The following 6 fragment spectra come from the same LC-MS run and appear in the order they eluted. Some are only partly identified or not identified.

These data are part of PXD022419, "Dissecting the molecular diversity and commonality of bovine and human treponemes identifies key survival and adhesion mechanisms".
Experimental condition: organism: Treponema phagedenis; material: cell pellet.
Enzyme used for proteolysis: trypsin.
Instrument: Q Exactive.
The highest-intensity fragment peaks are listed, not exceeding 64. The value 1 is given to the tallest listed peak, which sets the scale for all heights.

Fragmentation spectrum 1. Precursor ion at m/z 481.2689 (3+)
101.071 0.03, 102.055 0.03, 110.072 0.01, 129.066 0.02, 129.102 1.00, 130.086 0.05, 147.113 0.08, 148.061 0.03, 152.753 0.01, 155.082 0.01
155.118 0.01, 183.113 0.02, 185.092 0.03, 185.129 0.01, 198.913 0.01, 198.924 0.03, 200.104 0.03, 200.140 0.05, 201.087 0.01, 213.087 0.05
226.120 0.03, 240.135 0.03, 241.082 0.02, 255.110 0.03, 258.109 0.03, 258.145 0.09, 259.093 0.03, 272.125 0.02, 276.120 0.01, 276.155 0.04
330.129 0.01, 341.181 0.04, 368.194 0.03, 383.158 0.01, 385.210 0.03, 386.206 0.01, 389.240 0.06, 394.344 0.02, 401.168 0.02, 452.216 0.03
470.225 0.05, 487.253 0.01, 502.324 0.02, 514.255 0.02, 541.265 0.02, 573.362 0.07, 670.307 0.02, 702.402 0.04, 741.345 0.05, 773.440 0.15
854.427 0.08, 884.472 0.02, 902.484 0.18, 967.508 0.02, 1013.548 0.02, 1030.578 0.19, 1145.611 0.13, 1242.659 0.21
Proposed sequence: AKPDKEAEALLEK
P(correct): 0.99
Runners-up: none found
Modified residues: none
Peak annotations:
| m/z | ion |
|---|---|
| 102.055 | imm E |
| 129.102 | y1-H2O |
| 130.086 | y1-NH3 |
| 147.113 | y1 |
| 183.113 | b2-NH3 |
| 185.092 | int(PD-CO) |
| 185.129 | int(AL) |
| 200.140 | b2 |
| 201.087 | int(EA) |
| 213.087 | int(PD) |
| 258.145 | y2-H2O |
| 272.125 | int(AEA) |
| 276.155 | y2 |
| 330.129 | int(EAE) |
| 341.181 | int(KPD) |
| 385.210 | int(AEAL) |
| 389.240 | y3 |
| 401.168 | int(EAEA) |
| 470.225 | int(PDKE) |
| 502.324 | y4 |
| 541.265 | int(PDKEA) |
| 573.362 | y5 |
| 670.307 | int(PDKEAE) |
| 702.402 | y6 |
| 773.440 | y7 |
| 884.472 | y8-H2O |
| 902.484 | y8 |
| 1013.548 | y9-NH3 |
| 1030.578 | y9 |
| 1145.611 | y10 |
| 1242.659 | y11 |

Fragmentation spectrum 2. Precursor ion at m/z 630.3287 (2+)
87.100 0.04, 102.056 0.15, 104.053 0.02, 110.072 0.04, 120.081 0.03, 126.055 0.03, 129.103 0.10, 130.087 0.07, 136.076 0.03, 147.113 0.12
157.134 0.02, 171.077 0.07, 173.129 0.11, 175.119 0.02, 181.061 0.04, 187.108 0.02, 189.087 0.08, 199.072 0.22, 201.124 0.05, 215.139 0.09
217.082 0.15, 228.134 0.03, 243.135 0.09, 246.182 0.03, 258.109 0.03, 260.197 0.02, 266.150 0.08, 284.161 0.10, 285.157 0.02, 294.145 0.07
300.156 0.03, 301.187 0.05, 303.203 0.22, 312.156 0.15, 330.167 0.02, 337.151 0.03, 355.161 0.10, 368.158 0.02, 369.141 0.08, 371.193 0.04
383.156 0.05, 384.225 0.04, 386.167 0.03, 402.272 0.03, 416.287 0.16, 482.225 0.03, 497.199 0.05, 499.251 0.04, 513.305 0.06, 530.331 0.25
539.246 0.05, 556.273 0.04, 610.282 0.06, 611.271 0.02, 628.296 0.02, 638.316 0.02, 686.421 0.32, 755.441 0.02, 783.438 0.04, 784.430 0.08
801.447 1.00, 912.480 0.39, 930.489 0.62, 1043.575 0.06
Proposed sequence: ESIEN(+0.98)GVNLGVK
P(correct): 0.99
Runners-up: none found
Modified residues: deamidation on N5
Peak annotations:
| m/z | ion |
|---|---|
| 102.056 | a1 |
| 129.103 | y1-H2O |
| 130.087 | y1-NH3 |
| 147.113 | y1 |
| 173.129 | int(SI-CO) |
| 189.087 | a2 |
| 199.072 | b2-H2O |
| 201.124 | int(SI) |
| 215.139 | int(IE-CO) |
| 217.082 | b2 |
| 228.134 | int(NL) |
| 243.135 | int(IE) |
| 246.182 | y2 |
| 285.157 | int(NLG) |
| 303.203 | y3 |
| 312.156 | b3-H2O |
| 330.167 | b3 |
| 384.225 | int(GVNL) |
| 386.167 | int(N(+0.98)GVN) |
| 416.287 | y4 |
| 513.305 | y5-NH3 |
| 530.331 | y5 |
| 686.421 | y7 |
| 801.447 | y8 |
| 912.480 | y9-H2O |
| 930.489 | y9 |
| 1043.575 | y10 |

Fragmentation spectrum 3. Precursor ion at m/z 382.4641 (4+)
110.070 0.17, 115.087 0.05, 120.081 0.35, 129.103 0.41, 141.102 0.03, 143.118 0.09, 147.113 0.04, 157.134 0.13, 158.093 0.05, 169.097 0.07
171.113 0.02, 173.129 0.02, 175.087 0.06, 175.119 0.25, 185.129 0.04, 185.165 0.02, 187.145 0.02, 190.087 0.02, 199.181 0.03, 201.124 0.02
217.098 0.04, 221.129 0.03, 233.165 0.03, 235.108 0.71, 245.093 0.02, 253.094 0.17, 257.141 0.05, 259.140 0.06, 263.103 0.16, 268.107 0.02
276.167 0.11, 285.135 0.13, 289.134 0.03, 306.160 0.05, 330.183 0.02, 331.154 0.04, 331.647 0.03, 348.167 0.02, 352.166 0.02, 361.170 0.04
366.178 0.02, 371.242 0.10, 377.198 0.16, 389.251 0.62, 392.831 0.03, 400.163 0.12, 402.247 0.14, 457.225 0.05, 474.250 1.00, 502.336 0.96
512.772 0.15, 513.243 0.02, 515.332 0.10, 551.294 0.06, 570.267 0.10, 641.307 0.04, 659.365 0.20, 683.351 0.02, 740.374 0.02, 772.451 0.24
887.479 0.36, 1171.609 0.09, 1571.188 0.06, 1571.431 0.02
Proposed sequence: LAGLFHDIGKPAMR at M+1
P(correct): 0.99
Runners-up: none found
Modified residues: none
Peak annotations:
| m/z | ion |
|---|---|
| 110.070 | imm H |
| 120.081 | imm F |
| 157.134 | a2 |
| 158.093 | y1-NH3 |
| 175.119 | y1 |
| 185.129 | b2 |
| 289.134 | y2-NH3 |
| 306.160 | y2 |
| 330.183 | y6++ |
| 366.178 | int(HDI) |
| 377.198 | y3 |
| 400.163 | int(FHD) |
| 457.225 | y4-NH3 |
| 474.250 | y4 |
| 512.772 | y9++ |
| 513.243 | int(LFHD) |
| 659.365 | y6 |
| 772.451 | y7 |
| 887.479 | y8 |
| 1171.609 | y10 |

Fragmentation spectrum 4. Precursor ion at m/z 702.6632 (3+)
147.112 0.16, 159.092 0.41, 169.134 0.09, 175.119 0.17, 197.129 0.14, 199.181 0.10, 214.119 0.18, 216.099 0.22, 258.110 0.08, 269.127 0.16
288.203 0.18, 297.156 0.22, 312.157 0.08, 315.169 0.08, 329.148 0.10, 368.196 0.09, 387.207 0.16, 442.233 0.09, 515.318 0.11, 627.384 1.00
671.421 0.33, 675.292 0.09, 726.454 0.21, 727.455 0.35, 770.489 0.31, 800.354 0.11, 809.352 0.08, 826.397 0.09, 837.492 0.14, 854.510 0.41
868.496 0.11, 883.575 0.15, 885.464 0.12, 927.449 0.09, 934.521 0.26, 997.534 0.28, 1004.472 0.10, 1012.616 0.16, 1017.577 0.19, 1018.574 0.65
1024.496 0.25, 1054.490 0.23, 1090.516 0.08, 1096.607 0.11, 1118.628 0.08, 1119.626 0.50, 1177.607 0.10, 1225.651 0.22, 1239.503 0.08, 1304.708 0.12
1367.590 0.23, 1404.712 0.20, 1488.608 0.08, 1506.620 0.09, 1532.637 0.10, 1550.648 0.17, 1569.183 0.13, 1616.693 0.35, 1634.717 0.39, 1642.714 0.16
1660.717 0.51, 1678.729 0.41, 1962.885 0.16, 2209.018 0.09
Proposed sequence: VSQLPVDGTFPTGTTQYEK + a calcium ion in place of two protons (+37.947 Da) (site open)
P(correct): 0.40
Runners-up: none found
Peak annotations:
| m/z | ion |
|---|---|
| 147.112 | y1 |
| 297.156 | b3-H2O |
| 315.169 | b3 |
| 826.397 | y7 |
| 927.449 | y8 |
| 1024.496 | y9 |
| 1660.717 | y15-H2O |
| 1678.729 | y15 |

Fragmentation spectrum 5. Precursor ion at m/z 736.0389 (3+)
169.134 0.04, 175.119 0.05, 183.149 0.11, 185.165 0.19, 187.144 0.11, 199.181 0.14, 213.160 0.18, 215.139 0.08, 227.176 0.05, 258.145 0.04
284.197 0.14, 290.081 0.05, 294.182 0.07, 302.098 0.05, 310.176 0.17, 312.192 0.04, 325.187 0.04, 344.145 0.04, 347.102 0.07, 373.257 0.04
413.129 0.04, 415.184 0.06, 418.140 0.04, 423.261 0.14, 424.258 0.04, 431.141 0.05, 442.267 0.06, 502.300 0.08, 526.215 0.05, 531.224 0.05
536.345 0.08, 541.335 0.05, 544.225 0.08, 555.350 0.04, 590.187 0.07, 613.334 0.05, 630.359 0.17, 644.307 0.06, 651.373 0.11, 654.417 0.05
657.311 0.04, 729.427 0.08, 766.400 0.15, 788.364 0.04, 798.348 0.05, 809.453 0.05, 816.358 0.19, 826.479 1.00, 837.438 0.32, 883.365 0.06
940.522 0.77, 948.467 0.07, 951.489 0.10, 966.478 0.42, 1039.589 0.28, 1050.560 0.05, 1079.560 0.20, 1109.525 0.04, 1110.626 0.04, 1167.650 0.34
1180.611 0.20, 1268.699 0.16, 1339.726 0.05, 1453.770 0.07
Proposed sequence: LIC(+57.02)EGAN(+0.98)GPITLEADDILYK
P(correct): 0.98
Runners-up: none found
Modified residues: carbamidomethylation on C3 and deamidation on N7
Peak annotations:
| m/z | ion |
|---|---|
| 199.181 | a2 |
| 227.176 | b2 |
| 294.182 | int(PIT-H2O) |
| 302.098 | int(ADD) |
| 310.176 | y2 |
| 312.192 | int(PIT) |
| 344.145 | int(DDI) |
| 347.102 | int(C(+57.02)EG) |
| 415.184 | int(ADDI) |
| 418.140 | int(C(+57.02)EGA) |
| 423.261 | y3 |
| 431.141 | int(EADD) |
| 536.345 | y4 |
| 644.307 | b6 |
| 651.373 | y5 |
| 766.400 | y6 |
| 788.364 | a8 |
| 798.348 | b8-H2O |
| 816.358 | b8 |
| 837.438 | y7 |
| 948.467 | y8-H2O |
| 966.478 | y8 |
| 1079.560 | y9 |
| 1109.525 | b11-H2O |
| 1180.611 | y10 |

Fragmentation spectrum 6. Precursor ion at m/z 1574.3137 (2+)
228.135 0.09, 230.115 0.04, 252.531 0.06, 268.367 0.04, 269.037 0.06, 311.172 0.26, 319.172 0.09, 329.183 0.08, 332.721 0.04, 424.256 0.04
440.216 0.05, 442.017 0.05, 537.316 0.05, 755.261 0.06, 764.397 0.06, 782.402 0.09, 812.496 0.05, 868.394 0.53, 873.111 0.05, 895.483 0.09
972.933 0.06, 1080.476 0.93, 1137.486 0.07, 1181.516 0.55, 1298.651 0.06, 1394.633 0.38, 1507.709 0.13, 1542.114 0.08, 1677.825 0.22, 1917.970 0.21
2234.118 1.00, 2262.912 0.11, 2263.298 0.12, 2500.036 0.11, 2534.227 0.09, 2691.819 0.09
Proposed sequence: NITIQTELPAFIQGIINVTPDSFWEGSR at M+1
P(correct): 0.90
Runners-up: none found
Modified residues: none
Peak annotations:
| m/z | ion |
|---|---|
| 228.135 | b2 |
| 230.115 | int(QT) |
| 311.172 | b3-H2O |
| 319.172 | y3 |
| 329.183 | b3 |
| 424.256 | b4-H2O |
| 782.402 | b7-H2O |
| 868.394 | y7 |
| 895.483 | b8-H2O |
| 1080.476 | y9 |
| 1181.516 | y10 |
| 1394.633 | y12 |
| 1507.709 | y13 |
| 1677.825 | y15 |
| 2234.118 | y20 |